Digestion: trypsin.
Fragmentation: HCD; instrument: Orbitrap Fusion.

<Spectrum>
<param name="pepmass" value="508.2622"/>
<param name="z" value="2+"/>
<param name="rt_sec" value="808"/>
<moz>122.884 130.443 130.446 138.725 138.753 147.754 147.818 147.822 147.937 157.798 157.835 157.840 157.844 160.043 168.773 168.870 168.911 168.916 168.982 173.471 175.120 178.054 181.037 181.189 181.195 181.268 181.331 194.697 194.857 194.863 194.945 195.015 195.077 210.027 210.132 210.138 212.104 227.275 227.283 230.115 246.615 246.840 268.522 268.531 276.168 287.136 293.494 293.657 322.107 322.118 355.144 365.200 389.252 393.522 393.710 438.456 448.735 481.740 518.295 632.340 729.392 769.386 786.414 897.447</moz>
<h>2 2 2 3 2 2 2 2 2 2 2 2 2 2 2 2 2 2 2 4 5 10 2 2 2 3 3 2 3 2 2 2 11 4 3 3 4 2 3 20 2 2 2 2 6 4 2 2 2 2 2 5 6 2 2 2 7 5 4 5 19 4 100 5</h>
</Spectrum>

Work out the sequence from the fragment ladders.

Neutral precursor mass: 1014.510 Da, from m/z 508.2622 at charge 2+.

In the y series, reading runs from the C-terminus and begins at water plus a proton (19.018):
y1 175.120: +156.102 = R
y2 276.168: +101.048 = T
y3 389.252: +113.084 = L/I
y4 518.295: +129.043 = E
y5 632.340: +114.045 = N
y6 729.392: +97.052 = P
y7 786.414: +57.022 = G
The last y ion falls 229.10 short of MH+, which corresponds to a gap that could be Q + T

Starting from a proton (1.007), the b series reads from the N-terminus:
b2 230.115: +229.108 = a gap that could be Q + T
b3 287.136: +57.021 = G

Together the steps give <gap 229.108>GPNELTR, with each open stretch written as its mass. L = Leu or Ile.

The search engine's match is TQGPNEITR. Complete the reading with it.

229.108 Da is TQ, whose residues add up to 229.106.
The peptide's calculated mass is 1014.509 Da.

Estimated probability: 99%
Labelled peaks:
ion	m/z
y7	786.414
b2	230.115
y6	729.392
y8-H2O++	448.735
y3	389.252
y2	276.168
y5	632.340
y8-NH3	897.447
y6++	365.200
y1	175.120
y4	518.295
b2-H2O	212.104
y7-NH3	769.386
b3	287.136
y7++	393.710